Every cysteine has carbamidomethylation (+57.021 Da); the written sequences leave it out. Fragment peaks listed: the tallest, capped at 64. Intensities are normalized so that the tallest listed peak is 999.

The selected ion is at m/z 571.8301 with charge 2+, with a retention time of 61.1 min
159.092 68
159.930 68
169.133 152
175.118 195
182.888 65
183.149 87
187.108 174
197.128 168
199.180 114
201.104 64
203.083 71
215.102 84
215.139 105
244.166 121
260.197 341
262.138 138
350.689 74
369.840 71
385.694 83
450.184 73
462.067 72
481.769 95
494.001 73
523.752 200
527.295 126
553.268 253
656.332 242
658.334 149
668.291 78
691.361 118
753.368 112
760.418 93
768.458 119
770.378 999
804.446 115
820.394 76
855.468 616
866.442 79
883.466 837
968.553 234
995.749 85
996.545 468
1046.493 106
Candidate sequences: {"REQLENILK": "very strong, 98%"}
Chemical formula: C49H87N15O16
Calculated monoisotopic mass: 1141.6455 Da
Mass error: +0.1 ppm
Explained intensity: 54%
Bond coverage: 5 of 8
From protein: Uncharacterized MscS family protein aq_812 (aq_812, O66994)
Species: Aquifex aeolicus
Measured neutral mass: 1141.646 Da
Stretches of unproven order: R1-L4
Assigned peaks: [(244.17, "y4²⁺"), (260.20, "y2"), (385.69, "b6²⁺"), (527.30, "b4"), (656.33, "b5"), (770.38, "b6"), (855.47, "a7"), (866.44, "b7-NH3"), (883.47, "b7"), (968.55, "y8-H2O"), (996.55, "b8")]

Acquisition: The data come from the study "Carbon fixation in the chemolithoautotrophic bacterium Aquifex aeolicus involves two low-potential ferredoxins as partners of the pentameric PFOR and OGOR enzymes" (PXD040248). The sample material stems from Aquifex aeolicus. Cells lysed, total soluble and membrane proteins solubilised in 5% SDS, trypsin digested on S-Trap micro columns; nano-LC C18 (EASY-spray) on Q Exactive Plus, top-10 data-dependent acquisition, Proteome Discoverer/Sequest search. Recorded for this sample: strain: VF5; material: cells; medium: SME mineral medium with thiosulfate under H2/CO2; time: late exponential phase; extract: total protein extract (5% SDS), S-Trap digestion. The proteins had been digested by trypsin. Fragmentation was carried out by HCD.